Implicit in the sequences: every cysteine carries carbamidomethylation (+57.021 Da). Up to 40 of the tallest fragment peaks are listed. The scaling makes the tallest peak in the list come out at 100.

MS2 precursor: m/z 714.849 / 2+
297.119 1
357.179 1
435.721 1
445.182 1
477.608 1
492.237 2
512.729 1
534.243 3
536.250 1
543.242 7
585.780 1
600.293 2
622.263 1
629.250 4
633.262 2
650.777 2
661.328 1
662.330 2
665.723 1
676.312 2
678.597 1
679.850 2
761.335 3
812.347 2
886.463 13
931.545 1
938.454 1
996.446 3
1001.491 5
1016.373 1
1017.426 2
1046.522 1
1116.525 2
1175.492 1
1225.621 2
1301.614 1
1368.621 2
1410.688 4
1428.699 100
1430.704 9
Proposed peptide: ANELDPKNDDVAK
Assignment confidence: 90%
Other possibilities: n/a
Calculated mass: 1427.6892 Da | Explained intensity: 67% | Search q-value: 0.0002 | Residues the ladder does not order: A1-L4, P6-K7, N8-K13
Ion assignments: prec = 1428.70 | y8 = 886.46 | b5 = 543.24 | y9 = 1001.49 | y11-H2O = 1225.62 | y9-H2O++ = 492.24 | b3-H2O = 297.12 | y6 = 661.33

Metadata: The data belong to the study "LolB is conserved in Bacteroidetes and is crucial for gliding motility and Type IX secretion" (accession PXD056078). The sample comes from Flavobacterium johnsoniae. Digestion protease: trypsin. The instrument in this experiment was timsTOF Pro.